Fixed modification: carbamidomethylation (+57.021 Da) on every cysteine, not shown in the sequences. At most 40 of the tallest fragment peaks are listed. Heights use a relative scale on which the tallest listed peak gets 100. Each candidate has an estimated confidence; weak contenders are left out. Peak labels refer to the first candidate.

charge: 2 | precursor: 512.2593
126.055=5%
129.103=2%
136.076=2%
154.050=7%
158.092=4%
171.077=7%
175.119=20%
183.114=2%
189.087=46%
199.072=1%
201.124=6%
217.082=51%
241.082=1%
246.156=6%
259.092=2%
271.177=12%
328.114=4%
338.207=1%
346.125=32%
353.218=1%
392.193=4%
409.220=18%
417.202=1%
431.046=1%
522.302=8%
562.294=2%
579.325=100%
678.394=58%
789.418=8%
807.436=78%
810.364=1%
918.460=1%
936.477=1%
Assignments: 136.08: immonium Y; 158.09: y1-NH3; 175.12: y1; 189.09: a2; 199.07: b2-H2O; 217.08: b2; 241.08: int EE-H2O; 246.16: y2; 259.09: int EE; 328.11: b3-H2O; 346.13: b3; 392.19: y3-NH3; 409.22: y3; 522.30: y4; 562.29: y5-NH3; 579.33: y5; 678.39: y6; 789.42: y7-H2O; 807.44: y7; 918.46: y8-H2O; 936.48: y8
ID: SEEVGLYAR (0.99)
Formula: C44H70N12O16
Theoretical neutral mass: 1022.5033 Da
Error: +0.8 ppm
Matched intensity: 91%
Bond coverage: 8 of 8

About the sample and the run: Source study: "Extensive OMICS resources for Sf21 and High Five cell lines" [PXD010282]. Species listed for the study: Spodoptera frugiperda and Trichoplusia ni. Conditions of this sample: strain: High Five; material: cells; extract: tryptic peptides, high pH reversed-phase prefractionated; method: MaxQuant Andromeda peak list, HCD FTMS. The proteins had been digested by trypsin. Charge deconvolution was applied to those fragments whose charge was readable.